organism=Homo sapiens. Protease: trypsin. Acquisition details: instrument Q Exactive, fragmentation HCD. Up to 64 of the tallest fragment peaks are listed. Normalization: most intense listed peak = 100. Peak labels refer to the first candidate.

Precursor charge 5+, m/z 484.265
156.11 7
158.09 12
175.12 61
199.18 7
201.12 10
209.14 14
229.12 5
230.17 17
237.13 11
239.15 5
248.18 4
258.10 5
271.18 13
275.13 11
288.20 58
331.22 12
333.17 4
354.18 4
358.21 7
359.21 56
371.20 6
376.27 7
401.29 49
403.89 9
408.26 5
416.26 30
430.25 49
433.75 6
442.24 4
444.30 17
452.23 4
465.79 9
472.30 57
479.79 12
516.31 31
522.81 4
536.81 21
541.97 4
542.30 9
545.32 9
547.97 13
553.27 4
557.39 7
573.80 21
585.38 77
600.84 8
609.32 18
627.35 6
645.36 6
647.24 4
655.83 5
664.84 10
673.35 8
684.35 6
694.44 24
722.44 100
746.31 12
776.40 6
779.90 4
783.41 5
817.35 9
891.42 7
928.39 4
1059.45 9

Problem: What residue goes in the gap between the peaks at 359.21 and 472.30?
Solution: Between the peaks lies a gap of 113.09, matching leucine or isoleucine (L/I), for which the residue mass is 113.08.

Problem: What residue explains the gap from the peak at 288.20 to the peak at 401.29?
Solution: The gap equals 113.09 and corresponds to leucine or isoleucine (L/I), which has a residue mass of 113.08.

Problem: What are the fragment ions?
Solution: 175.12 [y1]; 288.20 [y2]; 401.29 [y3]; 516.31 [y4]; 645.36 [y5]; 776.40 [y6]; 891.42 [y7]; 573.80 [y9(2+)]; 609.32 [y10(2+)]; 673.35 [y11(2+)]; 779.90 [y13(2+)]; 359.21 [b1]; 472.30 [b2]; 585.38 [b3]; 722.44 [b4]; 430.25 [b5(2+)]; 479.79 [b6(2+)]; 536.81 [b7(2+)]; 358.21 [b7(3+)]; 600.84 [b8(2+)]; 547.97 [b12(3+)]; 158.09 [y1-NH3]; 271.18 [y2-NH3]; 627.35 [y5-H2O]; 664.84 [y11-NH3(2+)]; 331.22 [a1]; 444.30 [a2]; 557.39 [a3]; 694.44 [a4]; 201.12 [int(DL-CO)]; 209.14 [int(HV-CO)]; 229.12 [int(DL)]; 237.13 [int(HV)]; 275.13 [int(HH)]; 371.20 [int(VRD)]; 442.24 [int(AVRD)]; 230.17 [cleaved tag]

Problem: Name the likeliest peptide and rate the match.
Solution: [+229.1629]-EILHHVNQAVRDMEDLLR [0.99]

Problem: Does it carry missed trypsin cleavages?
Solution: 1, located after R11.

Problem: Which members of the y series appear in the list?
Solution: y1, y2, y3, y4, y5, y6, y7, y9, y10, y11 and y13.

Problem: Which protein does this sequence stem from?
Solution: Rho guanine nucleotide exchange factor 1 (ARHGEF1, Q92888), residues 597 to 614.